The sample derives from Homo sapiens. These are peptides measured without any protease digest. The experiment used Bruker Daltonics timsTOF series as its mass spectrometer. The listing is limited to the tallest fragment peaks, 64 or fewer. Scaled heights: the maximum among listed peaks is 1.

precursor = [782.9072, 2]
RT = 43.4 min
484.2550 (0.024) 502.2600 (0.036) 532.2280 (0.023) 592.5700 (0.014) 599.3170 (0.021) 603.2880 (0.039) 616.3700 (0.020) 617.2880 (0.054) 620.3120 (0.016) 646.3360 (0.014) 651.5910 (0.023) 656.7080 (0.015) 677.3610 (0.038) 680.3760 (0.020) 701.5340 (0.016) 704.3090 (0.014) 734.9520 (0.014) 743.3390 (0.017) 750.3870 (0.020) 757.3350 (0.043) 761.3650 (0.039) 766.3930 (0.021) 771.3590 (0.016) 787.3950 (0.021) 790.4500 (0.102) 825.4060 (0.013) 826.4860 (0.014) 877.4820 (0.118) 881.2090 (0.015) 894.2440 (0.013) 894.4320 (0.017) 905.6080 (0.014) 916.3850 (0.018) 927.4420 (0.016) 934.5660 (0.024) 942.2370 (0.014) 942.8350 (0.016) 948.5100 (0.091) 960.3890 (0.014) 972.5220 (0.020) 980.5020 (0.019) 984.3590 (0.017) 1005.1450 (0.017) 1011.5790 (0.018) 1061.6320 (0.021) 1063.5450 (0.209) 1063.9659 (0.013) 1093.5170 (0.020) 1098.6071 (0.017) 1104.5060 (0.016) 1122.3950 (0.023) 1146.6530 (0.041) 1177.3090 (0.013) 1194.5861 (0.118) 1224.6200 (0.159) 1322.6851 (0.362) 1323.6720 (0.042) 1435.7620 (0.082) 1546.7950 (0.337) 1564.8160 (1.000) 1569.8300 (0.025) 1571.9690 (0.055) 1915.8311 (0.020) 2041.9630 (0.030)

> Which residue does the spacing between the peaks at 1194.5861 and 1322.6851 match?
The match is lysine (K): gap 128.0990, residue mass 128.0950.

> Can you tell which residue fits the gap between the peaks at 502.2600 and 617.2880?
The residue mass of aspartate (D) is 115.0269, which matches the gap of 115.0280.

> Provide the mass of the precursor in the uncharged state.
The calculation (m/z − 1.00728) × 2 returns 1563.800 Da.

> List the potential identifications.
EIKMDASLGNLFAR
Certainty: 0.99

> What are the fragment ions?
[(677.3610, "y6"), (790.4500, "y7"), (877.4820, "y8"), (948.5100, "y9"), (1063.5450, "y10"), (1194.5861, "y11"), (1322.6851, "y12"), (1435.7620, "y13"), (502.2600, "b4"), (617.2880, "b5"), (484.2550, "b4-H2O"), (757.3350, "b7-H2O"), (927.4420, "b9-H2O"), (1564.8160, "precursor"), (1323.6720, "y12 isotope")]

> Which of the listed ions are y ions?
y6, y7, y8, y9, y10, y11, y12 and y13.

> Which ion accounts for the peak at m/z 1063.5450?
m/z 1063.5450 is due to y10, that is, the last 10 residues (DASLGNLFAR), charge 1+.